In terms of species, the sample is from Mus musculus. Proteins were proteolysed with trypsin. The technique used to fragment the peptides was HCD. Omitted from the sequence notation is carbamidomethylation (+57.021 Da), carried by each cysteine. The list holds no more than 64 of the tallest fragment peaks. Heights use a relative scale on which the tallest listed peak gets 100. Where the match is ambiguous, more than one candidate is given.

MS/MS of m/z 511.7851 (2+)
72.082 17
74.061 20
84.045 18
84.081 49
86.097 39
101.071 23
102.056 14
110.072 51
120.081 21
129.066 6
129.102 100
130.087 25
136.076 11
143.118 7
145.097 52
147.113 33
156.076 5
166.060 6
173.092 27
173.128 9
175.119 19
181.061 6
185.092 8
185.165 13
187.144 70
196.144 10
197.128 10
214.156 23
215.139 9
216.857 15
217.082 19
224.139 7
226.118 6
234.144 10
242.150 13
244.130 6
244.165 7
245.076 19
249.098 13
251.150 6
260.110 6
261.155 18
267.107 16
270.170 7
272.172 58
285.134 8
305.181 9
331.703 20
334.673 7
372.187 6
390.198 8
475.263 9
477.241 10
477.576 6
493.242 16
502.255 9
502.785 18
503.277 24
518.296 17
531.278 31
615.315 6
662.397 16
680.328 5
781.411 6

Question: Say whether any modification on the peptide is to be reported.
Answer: Negative.

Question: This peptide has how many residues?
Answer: Peptide length = 9 residues.

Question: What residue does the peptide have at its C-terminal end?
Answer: Lysine, i.e. K.

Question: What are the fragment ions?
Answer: 147.113: y1; 234.144: y2; 305.181: y3; 531.278: y5; 334.673: y6^2; 242.150: b2; 129.102: y1-H2O; 130.087: y1-NH3; 224.139: b2-H2O; 475.263: b4-NH3; 101.071: a1; 214.156: a2; 502.785: parent-H2O^2; 503.277: parent-NH3^2; 84.045: immonium E-H2O; 84.081: immonium K-NH3; 86.097: immonium L/I; 102.056: immonium E; 110.072: immonium H

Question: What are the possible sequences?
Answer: QILHPEASK [0.99]

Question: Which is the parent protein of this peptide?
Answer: Epithelial splicing regulatory protein 1 (Esrp1, Q3US41), residues 116 to 124.

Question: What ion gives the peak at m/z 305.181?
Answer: The peak at m/z 305.181 belongs to y3, i.e. the last 3 residues (ASK), charge 1+.